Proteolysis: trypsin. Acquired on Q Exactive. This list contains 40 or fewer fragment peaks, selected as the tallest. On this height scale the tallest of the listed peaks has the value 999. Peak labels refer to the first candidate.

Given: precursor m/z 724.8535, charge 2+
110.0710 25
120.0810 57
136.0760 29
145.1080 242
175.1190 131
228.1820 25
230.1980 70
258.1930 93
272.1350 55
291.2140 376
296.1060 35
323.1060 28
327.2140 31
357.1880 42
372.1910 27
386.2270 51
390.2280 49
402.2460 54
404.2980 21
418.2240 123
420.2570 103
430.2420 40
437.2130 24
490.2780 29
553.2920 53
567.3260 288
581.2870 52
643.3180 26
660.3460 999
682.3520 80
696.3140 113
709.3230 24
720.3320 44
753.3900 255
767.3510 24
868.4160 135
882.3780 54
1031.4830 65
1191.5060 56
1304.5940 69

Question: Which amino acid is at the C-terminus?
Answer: Lysine (K)

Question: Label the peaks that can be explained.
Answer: 120.0810: imm. F | 136.0760: imm. Y | 145.1080: tag ion | 230.1980: a1 | 258.1930: b1 | 291.2140: y1 | 390.2280: a2 | 402.2460: y2-H2O | 418.2240: b2 | 420.2570: y2 | 553.2920: a3 | 567.3260: y3 | 581.2870: b3 | 682.3520: y4 | 696.3140: b4 | 753.3900: y5 | 767.3510: b5 | 868.4160: y6 | 882.3780: b6 | 1031.4830: y7 | 1191.5060: y8

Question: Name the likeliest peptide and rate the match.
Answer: (itraq4)-LC(cam)YN(deam)ADFEK(itraq4) (high)

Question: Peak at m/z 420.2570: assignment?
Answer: m/z 420.2570 = y2; the last 2 residues (EK), charge 1+.

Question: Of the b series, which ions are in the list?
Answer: b1, b2, b3, b4, b5 and b6.

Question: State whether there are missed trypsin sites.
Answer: Zero missed sites.

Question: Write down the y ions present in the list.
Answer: y1, y2, y3, y4, y5, y6, y7 and y8.